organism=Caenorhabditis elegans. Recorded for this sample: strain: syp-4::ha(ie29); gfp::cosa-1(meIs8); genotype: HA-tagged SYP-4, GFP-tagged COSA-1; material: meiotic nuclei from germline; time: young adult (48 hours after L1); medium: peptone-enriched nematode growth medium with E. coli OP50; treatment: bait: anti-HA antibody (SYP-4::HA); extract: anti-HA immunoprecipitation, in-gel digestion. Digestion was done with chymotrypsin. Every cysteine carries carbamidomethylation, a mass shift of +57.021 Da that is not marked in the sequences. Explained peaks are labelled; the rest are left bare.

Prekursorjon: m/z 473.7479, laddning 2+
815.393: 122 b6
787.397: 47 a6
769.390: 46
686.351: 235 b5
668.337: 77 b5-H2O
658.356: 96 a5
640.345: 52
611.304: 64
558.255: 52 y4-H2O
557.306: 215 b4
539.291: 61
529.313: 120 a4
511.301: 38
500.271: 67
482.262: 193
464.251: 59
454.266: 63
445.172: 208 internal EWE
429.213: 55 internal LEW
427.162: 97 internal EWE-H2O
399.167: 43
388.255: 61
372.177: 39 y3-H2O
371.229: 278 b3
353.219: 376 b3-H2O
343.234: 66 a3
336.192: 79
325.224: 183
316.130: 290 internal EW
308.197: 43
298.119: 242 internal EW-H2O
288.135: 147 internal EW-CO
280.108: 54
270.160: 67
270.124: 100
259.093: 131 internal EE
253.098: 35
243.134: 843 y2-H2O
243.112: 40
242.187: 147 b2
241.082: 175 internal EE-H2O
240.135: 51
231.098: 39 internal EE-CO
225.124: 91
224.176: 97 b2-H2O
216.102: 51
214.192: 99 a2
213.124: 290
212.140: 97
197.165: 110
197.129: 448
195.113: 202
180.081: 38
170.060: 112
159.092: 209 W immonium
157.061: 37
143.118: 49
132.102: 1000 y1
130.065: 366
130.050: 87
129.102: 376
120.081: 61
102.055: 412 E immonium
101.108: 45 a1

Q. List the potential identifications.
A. KLEWEEL (confident)